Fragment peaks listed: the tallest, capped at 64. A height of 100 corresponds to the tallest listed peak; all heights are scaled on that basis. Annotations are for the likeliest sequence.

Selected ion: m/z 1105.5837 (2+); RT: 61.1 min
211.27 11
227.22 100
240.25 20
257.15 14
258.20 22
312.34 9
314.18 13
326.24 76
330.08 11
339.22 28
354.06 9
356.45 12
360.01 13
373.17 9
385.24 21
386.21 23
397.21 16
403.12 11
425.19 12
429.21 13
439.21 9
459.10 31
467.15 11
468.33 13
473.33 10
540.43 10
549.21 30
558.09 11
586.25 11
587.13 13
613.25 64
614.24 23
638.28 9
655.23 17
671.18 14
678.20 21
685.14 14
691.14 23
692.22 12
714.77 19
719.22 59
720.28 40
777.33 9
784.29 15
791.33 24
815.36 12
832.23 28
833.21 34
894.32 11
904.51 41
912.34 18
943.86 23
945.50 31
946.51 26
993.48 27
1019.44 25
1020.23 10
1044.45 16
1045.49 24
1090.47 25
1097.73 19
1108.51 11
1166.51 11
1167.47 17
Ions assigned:
257.15  y2-H2O
326.24  a3
354.06  b3
403.12  y3
439.21  a4
467.15  b4
613.25  y5
614.24  y5 isotope
719.22  b6
815.36  b7-NH3 or y13²⁺
832.23  b7
904.51  b15²⁺
945.50  b8
1019.44  y8
1044.45  b9
1166.51  y9
Proposed sequence: (pyro)-QELIDHIIVFENYPLQQK - 98%
Calculated monoisotopic mass: 2209.1419 Da | Bonds covered: 9 of 17 | Protein match: Plipastatin synthase subunit E (ppsE, O31827)

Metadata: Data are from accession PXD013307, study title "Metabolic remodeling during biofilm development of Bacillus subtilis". The specimen is from Bacillus subtilis subsp. subtilis NCIB 3610 = ATCC 6051 = DSM 10. Sample details: strain: NCIB 3610; material: pellicle biofilm cells; time: 28 h. Digest: trypsin. These are HCD spectra. Fragment tolerance: 0.5 m/z.